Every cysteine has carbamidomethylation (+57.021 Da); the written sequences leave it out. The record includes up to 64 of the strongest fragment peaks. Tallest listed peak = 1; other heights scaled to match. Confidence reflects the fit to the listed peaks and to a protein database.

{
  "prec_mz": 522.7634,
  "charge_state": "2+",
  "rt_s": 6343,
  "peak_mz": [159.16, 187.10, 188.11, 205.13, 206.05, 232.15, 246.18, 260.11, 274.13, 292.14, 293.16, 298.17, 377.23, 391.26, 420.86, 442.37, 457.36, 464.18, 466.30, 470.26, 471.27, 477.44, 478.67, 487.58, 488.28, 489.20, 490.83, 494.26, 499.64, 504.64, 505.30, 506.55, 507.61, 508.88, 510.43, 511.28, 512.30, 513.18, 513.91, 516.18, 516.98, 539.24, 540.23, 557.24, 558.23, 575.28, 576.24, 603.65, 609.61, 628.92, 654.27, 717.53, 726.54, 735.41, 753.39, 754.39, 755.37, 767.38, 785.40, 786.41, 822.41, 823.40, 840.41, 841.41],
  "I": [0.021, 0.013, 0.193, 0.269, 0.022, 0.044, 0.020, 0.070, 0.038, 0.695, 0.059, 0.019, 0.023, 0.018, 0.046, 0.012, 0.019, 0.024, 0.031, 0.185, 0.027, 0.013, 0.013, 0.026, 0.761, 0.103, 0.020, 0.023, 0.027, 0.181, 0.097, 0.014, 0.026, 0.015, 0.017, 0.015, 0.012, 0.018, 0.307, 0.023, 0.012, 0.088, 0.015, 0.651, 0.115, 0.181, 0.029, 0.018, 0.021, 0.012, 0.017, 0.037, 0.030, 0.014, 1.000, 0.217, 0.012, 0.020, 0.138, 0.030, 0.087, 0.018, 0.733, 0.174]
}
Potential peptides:
#1 CVPLSPVSW: 99%
PTMs: only the fixed ones | Elemental formula: C48H73N11O13S | Monoisotopic mass: 1043.5110 Da | Precursor error: +1.2 ppm | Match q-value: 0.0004 | Measured neutral mass: 1043.512 Da
Assigned peaks:
- 205.13: y(1)
- 292.14: y(2)
- 488.28: y(4)
- 575.28: y(5)
- 785.40: y(7)
- 260.11: b(2)
- 470.26: b(4)
- 557.24: b(5)
- 753.39: b(7)
- 840.41: b(8)
- 188.11: y(1)-NH3
- 274.13: y(2)-H2O
- 539.24: b(5)-H2O
- 822.41: b(8)-H2O
- 232.15: a(2)
- 513.91: precursor-H2O++
- 159.16: imm(W)
- 471.27: b(4) M+1
- 489.20: y(4) M+1
- 540.23: b(5)-H2O M+1
- 558.23: b(5) M+1
- 576.24: y(5) M+1
- 754.39: b(7) M+1
- 786.41: y(7) M+1
- 823.40: b(8)-H2O M+1
- 841.41: b(8) M+1

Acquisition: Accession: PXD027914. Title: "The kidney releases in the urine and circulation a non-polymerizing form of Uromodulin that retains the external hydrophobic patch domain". The sample was obtained from Homo sapiens. Conditions of this sample: method: Orbitrap Fusion Lumos, chymotrypsin digest, CID. Proteins were cut into peptides with chymotrypsin. Fragmentation = CID. The fragment scans are low resolution (about ±0.5 m/z).